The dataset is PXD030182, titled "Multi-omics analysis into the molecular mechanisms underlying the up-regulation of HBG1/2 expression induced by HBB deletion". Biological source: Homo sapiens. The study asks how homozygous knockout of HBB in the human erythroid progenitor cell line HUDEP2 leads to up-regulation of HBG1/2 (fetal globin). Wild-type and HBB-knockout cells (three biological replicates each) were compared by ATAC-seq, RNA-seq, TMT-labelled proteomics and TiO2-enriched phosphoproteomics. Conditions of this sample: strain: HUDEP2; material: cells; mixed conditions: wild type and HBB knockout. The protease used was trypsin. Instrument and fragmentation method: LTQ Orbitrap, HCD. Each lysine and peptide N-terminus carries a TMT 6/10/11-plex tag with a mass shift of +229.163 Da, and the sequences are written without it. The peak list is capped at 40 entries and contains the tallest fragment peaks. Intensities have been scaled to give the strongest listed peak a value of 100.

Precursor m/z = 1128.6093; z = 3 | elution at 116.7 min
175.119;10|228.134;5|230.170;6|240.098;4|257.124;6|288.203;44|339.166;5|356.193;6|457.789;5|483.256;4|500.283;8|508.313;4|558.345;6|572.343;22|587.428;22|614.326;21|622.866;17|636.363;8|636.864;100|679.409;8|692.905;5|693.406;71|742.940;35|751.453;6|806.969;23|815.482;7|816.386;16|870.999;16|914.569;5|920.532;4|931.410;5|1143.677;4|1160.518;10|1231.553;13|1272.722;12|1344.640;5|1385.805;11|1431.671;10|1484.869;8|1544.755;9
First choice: KPTETQELVQQVLSLATQDSDNPDLR (0.99)
PTMs: only the fixed ones
Formula: C139[13C]8H245N37[15N]2O51
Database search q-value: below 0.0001
Source protein: AP-1 complex subunit beta-1 (AP1B1, Q10567)
Location: 495-520
What each peak is: y1 175.119; internal VQ 228.134; cleaved tag 230.170; internal QQ 257.124; y2 288.203; internal VQQ 356.193; b4^2 457.789; y4-17 483.256; y4 500.283; b5^2 508.313; b6^2 572.343; b1 587.428; y5 614.326; b7^2 636.864; b8^2 693.406; b9^2 742.940; b10^2 806.969; y7 816.386; b11^2 870.999; b4 914.569; b12^2 920.532; y8 931.410; b6 1143.677; y10 1160.518; y11 1231.553; b7 1272.722; y12 1344.640; b8 1385.805; y13 1431.671; b9 1484.869; y14 1544.755